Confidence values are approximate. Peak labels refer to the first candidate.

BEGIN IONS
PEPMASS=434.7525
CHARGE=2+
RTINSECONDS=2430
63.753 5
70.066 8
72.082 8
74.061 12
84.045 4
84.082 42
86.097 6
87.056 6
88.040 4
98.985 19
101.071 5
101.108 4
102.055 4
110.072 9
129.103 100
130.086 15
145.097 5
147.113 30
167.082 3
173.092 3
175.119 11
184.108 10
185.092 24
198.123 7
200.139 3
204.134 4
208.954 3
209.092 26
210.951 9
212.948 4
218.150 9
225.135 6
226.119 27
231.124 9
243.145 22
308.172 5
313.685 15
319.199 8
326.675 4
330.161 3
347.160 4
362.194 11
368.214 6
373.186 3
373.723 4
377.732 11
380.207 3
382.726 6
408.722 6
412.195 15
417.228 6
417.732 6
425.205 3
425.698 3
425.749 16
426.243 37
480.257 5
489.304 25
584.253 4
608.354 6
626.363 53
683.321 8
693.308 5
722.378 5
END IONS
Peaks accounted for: 74.061 [T immonium] | 84.082 [K-NH3 immonium] | 86.097 [L/I immonium] | 87.056 [a1] | 101.108 [K immonium] | 110.072 [H immonium] | 129.103 [y1-H2O] | 130.086 [y1-NH3] | 145.097 [int. TA-CO] | 147.113 [y1] | 173.092 [int. TA] | 200.139 [y2-H2O] | 218.150 [y2] | 225.135 [b2-H2O] | 226.119 [b2-NH3] | 243.145 [b2] | 308.172 [int. HGI] | 313.685 [y6++] | 319.199 [y3] | 362.194 [b3-H2O] | 377.732 [y7++] | 380.207 [b3] | 425.749 [parent-H2O++] | 426.243 [parent-NH3++] | 489.304 [y5] | 608.354 [y6-H2O] | 626.363 [y6]
Best candidate: NKHGITAK (0.99)
Mods: none; Mass error: -2.5 ppm; Cleavages seen: 6 of 7; Measured neutral mass: 867.490 Da

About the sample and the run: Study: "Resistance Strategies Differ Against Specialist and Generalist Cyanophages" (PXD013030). Sample conditions: organism: Synechococcus; treatment: cyanophage infection. enzyme=trypsin. The spectra come from Q Exactive, and fragmentation was by HCD.